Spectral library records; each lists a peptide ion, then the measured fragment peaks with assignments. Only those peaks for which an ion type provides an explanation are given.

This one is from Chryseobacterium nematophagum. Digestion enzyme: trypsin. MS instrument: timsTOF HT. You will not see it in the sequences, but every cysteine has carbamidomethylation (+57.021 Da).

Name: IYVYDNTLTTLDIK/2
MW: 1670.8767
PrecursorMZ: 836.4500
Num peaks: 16
249.160 362 a2
277.155 671 b2
375.228 125 y3
376.225 465 b3
589.354 210 y5
690.404 511 y6
698.375 163 y12(2+)
803.482 291 y7
904.535 363 y8
1018.581 334 y9
1133.608 999 y10
1296.674 907 y11
1378.705 123 y12-NH3
1395.744 216 y12
1396.747 241 y12 M+1
1558.803 217 y13
Certainty: secure

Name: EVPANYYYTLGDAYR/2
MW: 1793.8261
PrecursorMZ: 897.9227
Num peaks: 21
409.217 23 y3
446.201 32 internal-PANY
493.244 12 b5-H2O
511.254 13 b5
564.246 15 y5-NH3
581.268 66 y5
609.266 45 internal-PANYY
656.299 51 b6-H2O
674.315 21 b6
694.348 44 y6
772.329 19 internal-PANYYY
795.400 107 y7
819.363 17 b7-H2O
833.403 11 y14(2+)
837.376 23 b7
958.459 170 y8
1121.525 154 y9
1284.584 33 y10
1398.633 43 y11
1549.693 83 y13-NH3
1566.724 999 y13
Certainty: secure

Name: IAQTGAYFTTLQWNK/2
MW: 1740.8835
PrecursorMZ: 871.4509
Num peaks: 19
414.235 338 b4
447.235 551 y3
542.296 330 b6
557.286 187 y4-H2O
575.294 445 y4
688.381 270 y5
705.355 381 b7
789.430 290 y6
852.428 200 b8
890.472 664 y7
1037.544 999 y8
1200.608 697 y9
1271.644 328 y10
1328.664 721 y11
1429.711 604 y12
1539.750 545 y13-H2O
1557.774 620 y13
1610.789 323 y14-H2O
1628.810 324 y14
Certainty: secure